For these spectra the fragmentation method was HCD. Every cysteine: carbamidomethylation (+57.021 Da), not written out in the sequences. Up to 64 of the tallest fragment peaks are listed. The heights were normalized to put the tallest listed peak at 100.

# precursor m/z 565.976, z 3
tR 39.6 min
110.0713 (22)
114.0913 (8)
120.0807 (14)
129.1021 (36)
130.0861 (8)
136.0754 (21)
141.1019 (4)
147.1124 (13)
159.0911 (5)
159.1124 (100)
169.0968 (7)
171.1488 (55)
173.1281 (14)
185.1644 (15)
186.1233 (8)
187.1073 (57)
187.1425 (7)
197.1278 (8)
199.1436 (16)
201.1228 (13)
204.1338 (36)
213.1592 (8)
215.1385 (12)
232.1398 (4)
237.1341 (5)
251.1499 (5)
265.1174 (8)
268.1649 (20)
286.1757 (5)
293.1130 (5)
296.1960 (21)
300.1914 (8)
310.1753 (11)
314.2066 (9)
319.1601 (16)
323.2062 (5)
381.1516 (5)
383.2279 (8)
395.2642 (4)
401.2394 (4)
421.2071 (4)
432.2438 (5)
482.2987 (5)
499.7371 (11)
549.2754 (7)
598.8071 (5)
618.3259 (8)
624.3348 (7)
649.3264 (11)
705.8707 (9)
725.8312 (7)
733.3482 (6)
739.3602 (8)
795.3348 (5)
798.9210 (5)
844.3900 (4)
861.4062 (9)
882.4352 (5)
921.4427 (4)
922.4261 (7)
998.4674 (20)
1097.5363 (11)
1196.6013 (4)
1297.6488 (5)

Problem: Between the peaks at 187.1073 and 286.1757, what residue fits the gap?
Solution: The gap comes to 99.0684. The residue that fits is valine (V), residue mass 99.0684.

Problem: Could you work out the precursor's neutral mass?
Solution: The neutral mass is 1694.906 Da, from (m/z − 1.00728) × 3.

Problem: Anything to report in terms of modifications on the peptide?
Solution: Yes, this peptide has deamidation on N13.

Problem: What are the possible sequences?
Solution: VSVLTVVHQDWLN[+0.9840]GK - very strong

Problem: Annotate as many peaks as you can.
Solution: 147.1124 = y1; 204.1338 = y2; 319.1601 = y3; 432.2438 = y4; 618.3259 = y5; 733.3482 = y6; 861.4062 = y7; 998.4674 = y8; 499.7371 = y8²⁺; 1097.5363 = y9; 549.2754 = y9²⁺; 1196.6013 = y10; 598.8071 = y10²⁺; 1297.6488 = y11; 649.3264 = y11²⁺; 705.8707 = y12²⁺; 798.9210 = y14²⁺; 187.1073 = b2; 286.1757 = b3; 129.1021 = y1-H2O; 130.0861 = y1-NH3; 186.1233 = y2-H2O; 169.0968 = b2-H2O; 268.1649 = b3-H2O; 482.2987 = b5-H2O; 159.1124 = a2; 171.1488 = int. VV-CO; 173.1281 = int. TV-CO; 185.1644 = int. VL-CO; 187.1425 = int. LT-CO; 197.1278 = int. LT-H2O; 199.1436 = int. VV; 201.1228 = int. TV; 213.1592 = int. VL; 215.1385 = int. LT; 237.1341 = int. VH; 296.1960 = int. VLT-H2O; 300.1914 = int. SVL; 314.2066 = int. VLT; 381.1516 = int. HQD; 401.2394 = int. SVLT; 110.0713 = imm H; 159.0911 = imm W

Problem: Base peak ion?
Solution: Identity of m/z 159.1124: a2 - the first 2 residues (VS), charge 1+, minus CO.

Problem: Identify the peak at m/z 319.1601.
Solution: m/z 319.1601 is assigned as y3, that is, the last 3 residues (NGK), charge 1+.

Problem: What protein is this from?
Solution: Immunoglobulin heavy constant gamma 2 (IGHG2, P01859), residues 182 to 196.

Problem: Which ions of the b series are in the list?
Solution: b2 and b3.